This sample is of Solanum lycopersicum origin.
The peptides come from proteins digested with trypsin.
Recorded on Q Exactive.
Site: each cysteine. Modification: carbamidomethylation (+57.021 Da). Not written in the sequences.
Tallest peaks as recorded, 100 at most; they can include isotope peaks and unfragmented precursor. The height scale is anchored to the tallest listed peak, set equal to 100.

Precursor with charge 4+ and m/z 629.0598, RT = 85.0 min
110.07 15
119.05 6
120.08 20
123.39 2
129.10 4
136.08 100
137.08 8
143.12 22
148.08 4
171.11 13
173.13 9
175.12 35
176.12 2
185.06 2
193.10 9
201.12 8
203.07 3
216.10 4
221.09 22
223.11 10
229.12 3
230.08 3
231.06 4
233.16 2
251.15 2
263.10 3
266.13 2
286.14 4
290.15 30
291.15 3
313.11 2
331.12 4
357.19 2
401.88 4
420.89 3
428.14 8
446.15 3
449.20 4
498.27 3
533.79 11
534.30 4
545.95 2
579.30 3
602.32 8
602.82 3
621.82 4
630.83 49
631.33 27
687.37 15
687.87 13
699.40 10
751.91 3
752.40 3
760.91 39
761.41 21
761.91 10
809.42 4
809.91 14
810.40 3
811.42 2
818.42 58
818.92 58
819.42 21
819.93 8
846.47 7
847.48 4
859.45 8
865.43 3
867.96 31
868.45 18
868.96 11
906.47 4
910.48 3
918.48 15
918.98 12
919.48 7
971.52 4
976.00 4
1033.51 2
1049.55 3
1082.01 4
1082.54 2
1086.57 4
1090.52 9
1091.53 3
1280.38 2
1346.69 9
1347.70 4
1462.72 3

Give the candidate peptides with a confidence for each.
YGLDDNTVDFIGHALALHRDDR
Reliability: confident, 99%
Alternatives: none in contention

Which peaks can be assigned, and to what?
110.07	immonium H
120.08	immonium F
136.08	immonium Y
137.08	immonium Y M+1
143.12	int(GL-CO)
171.11	int(GL)
173.13	int(TV-CO)
175.12	y(1)
176.12	y(1) M+1
193.10	a(2)
201.12	int(TV)
203.07	int(DD-CO)
216.10	int(NT)
221.09	b(2)
229.12	int(LD)
230.08	int(DN)
231.06	int(DD)
251.15	int(LH)
263.10	int(DF)
266.13	int(GHA)
286.14	int(GLD)
290.15	y(2)
291.15	y(2) M+1
313.11	int(DNT-H2O)
331.12	int(DNT)
401.88	y(10)+++
420.89	y(11)+++
446.15	int(DDNT)
449.20	b(4)
498.27	y(8)++
533.79	y(9)++
534.30	y(9)++ M+1
545.95	y(14)+++
602.32	y(10)++
602.82	y(10)++ M+1
621.82	y(11)-H2O++
630.83	y(11)++
631.33	y(11)++ M+1
687.37	y(12)++
687.87	y(12)++ M+1
751.91	y(13)-H2O++
752.40	y(13)-NH3++
760.91	y(13)++
761.41	y(13)++ M+1
761.91	y(13)++ M+2
809.42	y(14)-H2O++
809.91	y(14)-NH3++
811.42	y(6)
818.42	y(14)++
818.92	y(14)++ M+1
819.42	y(14)++ M+2
819.93	y(14)++ M+3
865.43	y(7)-NH3
867.96	y(15)++
868.45	y(15)++ M+1
868.96	y(15)++ M+2
918.48	y(16)++
918.98	y(16)++ M+1
919.48	y(16)++ M+2
1049.55	y(9)-NH3
1082.01	y(19)-NH3++
1090.52	y(19)++

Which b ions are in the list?
b2 and b4.

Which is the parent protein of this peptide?
Guanosine nucleotide diphosphate dissociation inhibitor (LOC101261051, A0A3Q7HLY0), residues 174 to 195 (other genes whose proteins hold it: 1).

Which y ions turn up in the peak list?
y1, y2, y6, y8, y9, y10, y11, y12, y13, y14, y15, y16 and y19.